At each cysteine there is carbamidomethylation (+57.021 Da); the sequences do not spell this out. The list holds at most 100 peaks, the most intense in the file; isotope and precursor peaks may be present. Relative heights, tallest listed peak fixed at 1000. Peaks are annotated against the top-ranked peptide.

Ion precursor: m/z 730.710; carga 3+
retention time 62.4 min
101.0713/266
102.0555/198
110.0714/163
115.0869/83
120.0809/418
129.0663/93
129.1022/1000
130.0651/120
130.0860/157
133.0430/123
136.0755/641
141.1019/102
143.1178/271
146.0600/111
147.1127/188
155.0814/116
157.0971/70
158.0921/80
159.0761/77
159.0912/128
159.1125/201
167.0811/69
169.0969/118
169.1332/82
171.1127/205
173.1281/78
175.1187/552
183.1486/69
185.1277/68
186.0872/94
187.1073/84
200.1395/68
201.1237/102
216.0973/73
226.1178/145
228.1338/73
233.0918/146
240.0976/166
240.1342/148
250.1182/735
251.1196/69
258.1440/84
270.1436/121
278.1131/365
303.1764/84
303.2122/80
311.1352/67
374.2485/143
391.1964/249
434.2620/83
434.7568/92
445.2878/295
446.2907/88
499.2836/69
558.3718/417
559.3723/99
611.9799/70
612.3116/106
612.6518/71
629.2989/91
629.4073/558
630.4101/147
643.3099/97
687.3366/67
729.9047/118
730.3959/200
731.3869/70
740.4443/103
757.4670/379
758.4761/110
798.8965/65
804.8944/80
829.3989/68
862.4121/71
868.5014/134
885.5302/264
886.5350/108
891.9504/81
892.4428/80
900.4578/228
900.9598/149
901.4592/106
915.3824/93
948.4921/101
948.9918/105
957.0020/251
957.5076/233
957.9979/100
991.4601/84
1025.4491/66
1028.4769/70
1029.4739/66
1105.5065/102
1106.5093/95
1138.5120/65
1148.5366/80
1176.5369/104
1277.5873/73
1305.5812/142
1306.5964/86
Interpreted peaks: y1 = 175.1187; y2 = 303.2122; y3 = 374.2485; y4 = 445.2878; y5 = 558.3718; y6 = 629.4073; y7 = 757.4670; y8 = 885.5302; y15^2 = 900.4578; y16^2 = 957.0020; b2 = 278.1131; b3 = 391.1964; b6 = 862.4121; b7 = 991.4601; b8 = 1105.5065; b9 = 1176.5369; b10 = 1305.5812; y1-NH3 = 158.0921; y7-NH3 = 740.4443; y8-NH3 = 868.5014; y8-NH3^2 = 434.7568; y14-NH3^2 = 798.8965; y15-NH3^2 = 891.9504; y16-NH3^2 = 948.4921; a2 = 250.1182; a10 = 1277.5873; AL internal = 185.1277; NA internal = 186.0872; AK internal = 200.1395; imm Q = 101.0713; imm E = 102.0555; imm Y = 136.0755; imm W = 159.0912; a2 M+1 = 251.1196; y4 M+1 = 446.2907; y5 M+1 = 559.3723; y6 M+1 = 630.4101; y7 M+1 = 758.4761; y8 M+1 = 886.5350; y15^2 M+1 = 900.9598; y15^2 M+2 = 901.4592; y16-NH3^2 M+1 = 948.9918; y16^2 M+1 = 957.5076; b8 M+1 = 1106.5093
Potential peptides:
* NYLWREENAEQQALAAKR | 99%
Mods: none; Chemical formula: C95H148N30O30; Theoretical neutral mass: 2189.0978 Da; Share of listed intensity explained: 55%; Backbone bonds with an ion: 14 of 17; Organism: Homo sapiens

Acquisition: Sample species: Homo sapiens. Conditions of this sample: material: peripheral blood mononuclear cells; treatment: inflammatory stimulation plus dexamethasone; extract: nuclear proteins; method: Q Exactive LC-MS/MS. The sample was digested using trypsin. Ion dissociation was performed by HCD.